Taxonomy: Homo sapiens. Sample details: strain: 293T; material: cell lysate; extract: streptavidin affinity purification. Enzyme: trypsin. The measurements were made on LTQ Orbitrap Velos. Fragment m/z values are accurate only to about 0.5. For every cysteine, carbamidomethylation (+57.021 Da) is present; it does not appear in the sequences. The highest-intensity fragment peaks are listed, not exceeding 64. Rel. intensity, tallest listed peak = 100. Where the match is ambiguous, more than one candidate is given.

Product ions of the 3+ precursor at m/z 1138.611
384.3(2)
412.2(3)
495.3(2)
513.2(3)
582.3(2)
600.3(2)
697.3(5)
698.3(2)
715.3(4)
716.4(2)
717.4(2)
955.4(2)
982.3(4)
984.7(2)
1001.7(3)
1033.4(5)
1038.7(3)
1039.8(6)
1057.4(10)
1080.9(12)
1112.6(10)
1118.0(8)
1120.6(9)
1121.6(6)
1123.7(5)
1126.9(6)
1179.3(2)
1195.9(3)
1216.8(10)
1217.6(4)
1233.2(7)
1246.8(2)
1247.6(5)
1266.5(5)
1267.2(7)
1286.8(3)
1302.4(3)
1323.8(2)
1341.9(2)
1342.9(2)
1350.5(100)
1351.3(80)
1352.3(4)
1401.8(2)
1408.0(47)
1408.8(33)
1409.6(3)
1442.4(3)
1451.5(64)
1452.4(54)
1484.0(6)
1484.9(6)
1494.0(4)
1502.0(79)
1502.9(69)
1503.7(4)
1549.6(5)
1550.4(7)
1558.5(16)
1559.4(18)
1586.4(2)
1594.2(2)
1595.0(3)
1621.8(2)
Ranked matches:
* GVAALTSDPAVQAIVLDTASDVLDK(+8)ASSLIEEAK(+8), probability 0.90
Modified residues: a heavy SILAC label on K25 and a heavy SILAC label on K34
Formula: C135[13C]12H249N33[15N]4O54
Intensity explained: 47%
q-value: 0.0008
Stretches of unproven order: G1-A4, P9-V11, Q12-D17, T18-E32, A33-K34
Labelled peaks:
mz,ion
1350.5,y(26)++
1502.0,y(29)++
1451.5,y(28)++
1408.0,y(27)++
1558.5,y(30)++
1080.9,y(32)-H2O+++
1057.4,y(31)-NH3+++ or y(31)-H2O+++
1216.8,y(23)++
715.3,b(8)
982.3,b(11)
412.2,b(5)
1595.0,b(32)++
513.2,b(6)
1442.4,y(28)-H2O++
716.4,b(8) iso1
495.3,b(6)-H2O
1401.8,y(13)-NH3
582.3,b(7)-H2O
600.3,b(7)
1621.8,b(17)